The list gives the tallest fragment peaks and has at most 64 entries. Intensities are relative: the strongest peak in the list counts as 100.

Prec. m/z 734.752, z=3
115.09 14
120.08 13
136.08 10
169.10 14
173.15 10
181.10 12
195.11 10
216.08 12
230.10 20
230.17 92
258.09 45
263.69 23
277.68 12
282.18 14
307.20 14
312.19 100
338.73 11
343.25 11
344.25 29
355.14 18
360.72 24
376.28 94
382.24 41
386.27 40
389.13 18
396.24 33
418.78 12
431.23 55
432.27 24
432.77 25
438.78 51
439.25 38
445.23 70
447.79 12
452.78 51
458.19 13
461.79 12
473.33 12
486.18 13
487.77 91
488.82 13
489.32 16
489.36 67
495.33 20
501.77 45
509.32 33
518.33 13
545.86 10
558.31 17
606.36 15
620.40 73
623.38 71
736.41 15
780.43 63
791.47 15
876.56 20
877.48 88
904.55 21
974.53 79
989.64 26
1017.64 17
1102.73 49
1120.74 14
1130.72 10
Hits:
#1 (+229.16)-RPAS(+79.97)PALLLPPC(+57.02)MLK(+229.16) (confidence 90%)
Mods: a TMT 6/10/11-plex tag on the N-terminus, phosphorylation on S4, carbamidomethylation on C12 and a TMT 6/10/11-plex tag on K15
Calculated monoisotopic mass: 2201.2235 Da
Matched intensity: 69%
Cleavages seen: 11 of 14
Measured neutral mass: 2201.234 Da
Annotated peaks:
376.28 → y1
489.36 → y2
620.40 → y3
780.43 → y4
877.48 → y5
439.25 → y5²⁺
974.53 → y6
487.77 → y6²⁺
386.27 → b1
277.68 → b3²⁺
445.23 → b6²⁺
501.77 → b7²⁺
558.31 → b8²⁺
623.38 → b4-H3PO4
312.19 → b4-H3PO4²⁺
360.72 → b5-H3PO4²⁺
791.47 → b6-H3PO4
396.24 → b6-H3PO4²⁺
904.55 → b7-H3PO4
452.78 → b7-H3PO4²⁺
1017.64 → b8-H3PO4
509.32 → b8-H3PO4²⁺
1130.72 → b9-H3PO4
169.10 → internal-PA
195.11 → internal-PP
230.10 → internal-PC(+57.02)-CO
258.09 → internal-PC(+57.02)
282.18 → internal-PAL
355.14 → internal-PPC(+57.02)
389.13 → internal-PC(+57.02)M
486.18 → internal-PPC(+57.02)M
230.17 → cleaved tag

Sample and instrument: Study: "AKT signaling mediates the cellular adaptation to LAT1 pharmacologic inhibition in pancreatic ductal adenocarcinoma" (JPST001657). The sample was prepared from Homo sapiens. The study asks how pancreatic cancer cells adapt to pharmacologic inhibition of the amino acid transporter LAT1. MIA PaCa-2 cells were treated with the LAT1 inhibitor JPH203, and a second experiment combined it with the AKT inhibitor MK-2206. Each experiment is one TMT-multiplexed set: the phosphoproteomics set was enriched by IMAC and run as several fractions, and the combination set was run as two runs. Cell lysates digested, labelled with tandem mass tags, phosphopeptides enriched by immobilized metal affinity chromatography (stepwise elution fractions); LC-MS/MS on a Q Exactive with MS2-based TMT quantitation. Enzyme: trypsin. These spectra were measured on Q Exactive.